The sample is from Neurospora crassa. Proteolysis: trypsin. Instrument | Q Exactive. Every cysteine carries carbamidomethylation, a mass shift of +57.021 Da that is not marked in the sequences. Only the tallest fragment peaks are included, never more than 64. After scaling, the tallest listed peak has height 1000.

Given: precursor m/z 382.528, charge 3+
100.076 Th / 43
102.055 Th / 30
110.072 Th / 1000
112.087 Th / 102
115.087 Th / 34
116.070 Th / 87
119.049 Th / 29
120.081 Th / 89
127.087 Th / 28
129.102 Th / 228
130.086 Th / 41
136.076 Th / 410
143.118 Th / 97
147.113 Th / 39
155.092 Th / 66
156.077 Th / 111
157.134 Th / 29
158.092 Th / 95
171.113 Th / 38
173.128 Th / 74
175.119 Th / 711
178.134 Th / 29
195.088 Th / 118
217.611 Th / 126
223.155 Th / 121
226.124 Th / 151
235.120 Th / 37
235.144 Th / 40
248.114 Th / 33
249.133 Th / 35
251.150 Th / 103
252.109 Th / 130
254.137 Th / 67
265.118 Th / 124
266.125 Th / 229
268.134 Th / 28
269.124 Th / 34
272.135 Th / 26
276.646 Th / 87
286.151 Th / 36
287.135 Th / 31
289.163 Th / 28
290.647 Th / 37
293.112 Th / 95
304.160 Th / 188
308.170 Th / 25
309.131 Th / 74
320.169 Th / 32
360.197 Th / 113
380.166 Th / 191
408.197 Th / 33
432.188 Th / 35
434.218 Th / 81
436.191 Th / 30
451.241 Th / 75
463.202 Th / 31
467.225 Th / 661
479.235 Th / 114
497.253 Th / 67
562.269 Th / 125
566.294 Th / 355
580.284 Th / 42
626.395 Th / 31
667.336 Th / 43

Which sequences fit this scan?
AGHNVTVYER [very high, 99%]

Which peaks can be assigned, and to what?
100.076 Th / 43 unassigned
102.055 Th / 30 immonium E
110.072 Th / 1000 immonium H
112.087 Th / 102 immonium R-17
115.087 Th / 34 unassigned
116.070 Th / 87 unassigned
119.049 Th / 29 unassigned
120.081 Th / 89 unassigned
127.087 Th / 28 unassigned
129.102 Th / 228 unassigned
130.086 Th / 41 unassigned
136.076 Th / 410 immonium Y
143.118 Th / 97 unassigned
147.113 Th / 39 unassigned
155.092 Th / 66 unassigned
156.077 Th / 111 unassigned
157.134 Th / 29 unassigned
158.092 Th / 95 y1-17
171.113 Th / 38 unassigned
173.128 Th / 74 unassigned
175.119 Th / 711 y1
178.134 Th / 29 unassigned
195.088 Th / 118 int(GH)
217.611 Th / 126 unassigned
223.155 Th / 121 unassigned
226.124 Th / 151 unassigned
235.120 Th / 37 unassigned
235.144 Th / 40 unassigned
248.114 Th / 33 b3-18
249.133 Th / 35 unassigned
251.150 Th / 103 unassigned
252.109 Th / 130 int(HN)
254.137 Th / 67 unassigned
265.118 Th / 124 int(YE-28)
266.125 Th / 229 b3
268.134 Th / 28 unassigned
269.124 Th / 34 unassigned
272.135 Th / 26 unassigned
276.646 Th / 87 unassigned
286.151 Th / 36 y2-18
287.135 Th / 31 y2-17
289.163 Th / 28 unassigned
290.647 Th / 37 b6^2+
293.112 Th / 95 int(YE)
304.160 Th / 188 y2
308.170 Th / 25 unassigned
309.131 Th / 74 int(GHN)
320.169 Th / 32 unassigned
360.197 Th / 113 unassigned
380.166 Th / 191 b4
408.197 Th / 33 int(GHNV)
432.188 Th / 35 unassigned
434.218 Th / 81 unassigned
436.191 Th / 30 unassigned
451.241 Th / 75 a5
463.202 Th / 31 unassigned
467.225 Th / 661 y3
479.235 Th / 114 b5
497.253 Th / 67 unassigned
562.269 Th / 125 b6-18
566.294 Th / 355 y4
580.284 Th / 42 b6
626.395 Th / 31 unassigned
667.336 Th / 43 y5

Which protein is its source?
Glutamate synthase [NADH] (en(am)-2, V5IN94), residues 1777 to 1786.